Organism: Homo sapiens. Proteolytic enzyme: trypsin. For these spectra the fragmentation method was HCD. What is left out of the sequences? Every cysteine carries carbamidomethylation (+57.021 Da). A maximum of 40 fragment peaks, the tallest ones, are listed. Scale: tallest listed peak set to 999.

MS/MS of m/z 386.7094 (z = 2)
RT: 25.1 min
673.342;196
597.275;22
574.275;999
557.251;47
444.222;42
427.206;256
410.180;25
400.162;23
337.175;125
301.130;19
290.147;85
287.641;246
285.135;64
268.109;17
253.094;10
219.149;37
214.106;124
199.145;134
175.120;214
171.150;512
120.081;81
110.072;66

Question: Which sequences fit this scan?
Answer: VVFHDR
Match probability: 99%

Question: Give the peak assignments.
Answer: 110.072 = imm(H), 120.081 = imm(F), 171.150 = a2, 175.120 = y1, 199.145 = b2, 253.094 = internal-HD, 285.135 = internal-FH, 287.641 = y4²⁺, 290.147 = y2, 337.175 = y5²⁺, 400.162 = internal-FHD, 410.180 = y3-NH3, 427.206 = y3, 557.251 = y4-NH3, 574.275 = y4, 673.342 = y5

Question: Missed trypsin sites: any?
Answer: Missed sites: 0.

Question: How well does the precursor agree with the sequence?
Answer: Calc. m/z 386.7087, error +1.9 ppm.

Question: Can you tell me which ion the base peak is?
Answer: m/z 574.275 represents y4, namely the last 4 residues (FHDR), charge 1+.

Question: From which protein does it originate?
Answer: Transcription factor CP2-like protein 1 (TFCP2L1, Q9NZI6), residues 102 to 107 (not unique: other genes encoding it, 2).